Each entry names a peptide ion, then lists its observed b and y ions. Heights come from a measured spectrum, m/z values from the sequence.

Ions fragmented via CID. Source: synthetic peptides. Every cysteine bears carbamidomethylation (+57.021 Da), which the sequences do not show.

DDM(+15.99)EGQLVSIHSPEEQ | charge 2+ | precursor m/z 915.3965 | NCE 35
276.119	1	y2
378.097	3	b3
502.214	14	y4
507.139	3	b4
513.249	1	y9++
564.161	2	b5
569.791	3	y10++
589.246	10	y5
692.219	11	b6
713.319	1	b13++
726.305	37	y6
726.852	10	y13++
777.841	7	b14++
800.370	16	y14++
805.303	22	b7
839.389	13	y7
842.362	58	b15++
857.883	17	y15++
904.372	41	b8
926.421	100	y8
991.404	6	b9
1025.490	27	y9
1104.488	8	b10
1138.574	21	y10
1241.547	9	b11
1266.632	2	y11
1323.654	9	y12
1328.579	7	b12
1452.697	6	y13
1554.674	11	b14
1683.717	8	b15

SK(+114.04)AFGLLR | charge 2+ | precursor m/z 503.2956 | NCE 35
175.119	5	y1
288.203	12	y2
330.177	21	b2
401.287	23	y3
416.240	1	b7++
458.309	26	y4
459.780	9	y7++
548.283	11	b4
605.377	45	y5
676.414	100	y6
718.388	6	b6
831.472	5	b7

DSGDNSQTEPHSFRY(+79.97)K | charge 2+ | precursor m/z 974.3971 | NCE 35
390.142	1	y2
489.158	2	b5
546.244	4	y3
572.253	1	y8++
576.190	2	b6
686.806	2	y10++
693.312	4	y4
704.248	3	b7
730.322	8	y11++
779.829	8	b14++
780.344	14	y5
787.343	56	y12++
805.296	3	b8
844.857	7	y13++
873.368	21	y14++
901.344	5	b15++
916.884	100	y15++
917.403	91	y6
934.338	20	b9
1014.456	54	y7
1143.498	2	y8
1168.450	7	b11
1244.546	6	y9
1255.482	4	b12
1402.551	3	b13
1459.637	1	y11
1558.652	1	b14